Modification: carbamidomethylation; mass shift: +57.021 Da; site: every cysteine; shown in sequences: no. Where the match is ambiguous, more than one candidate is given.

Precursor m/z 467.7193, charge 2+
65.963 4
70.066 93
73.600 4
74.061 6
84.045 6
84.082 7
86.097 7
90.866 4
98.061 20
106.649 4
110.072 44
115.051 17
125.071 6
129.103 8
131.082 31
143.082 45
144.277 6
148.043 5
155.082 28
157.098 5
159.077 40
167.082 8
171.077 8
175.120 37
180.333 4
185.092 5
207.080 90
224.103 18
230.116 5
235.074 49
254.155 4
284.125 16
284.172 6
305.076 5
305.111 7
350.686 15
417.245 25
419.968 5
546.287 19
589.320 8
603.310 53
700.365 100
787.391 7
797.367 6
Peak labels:
175.12 y1
417.25 y3
546.29 y4
603.31 y5
700.37 y6
350.69 y6^2+
787.39 y7
235.07 b2
171.08 b2-CH4SO
207.08 a2
155.08 int PG
157.10 int SP-CO
167.08 int SP-H2O
185.09 int SP
284.13 int PGE
70.07 Imm-P
84.05 Imm-E-H2O
86.10 Imm-L/I
Best candidate: M[Oxidation]SPGEIER (confident, 99%)
Mods: oxidation on M1 | Molecular formula: C37H63N11O15S | Calculated monoisotopic mass: 933.4226 Da | Precursor mass error: +1.6 ppm | Explained intensity: 64% | Backbone bonds with an ion: 6 of 7 | Protein match: mitochondrial processing peptidase (SMACR_05811, A0A8S8ZMY7) | Location: 355-362 | Measured neutral mass: 933.424 Da

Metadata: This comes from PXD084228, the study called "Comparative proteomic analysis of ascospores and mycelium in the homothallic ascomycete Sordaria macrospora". Sample source (organism): Sordaria macrospora. Experimental condition: genotype: wild type; medium: SWG medium. The protein sample was treated with trypsin for digestion. Tandem mass spectra were obtained on Q Exactive HF by means of HCD fragmentation.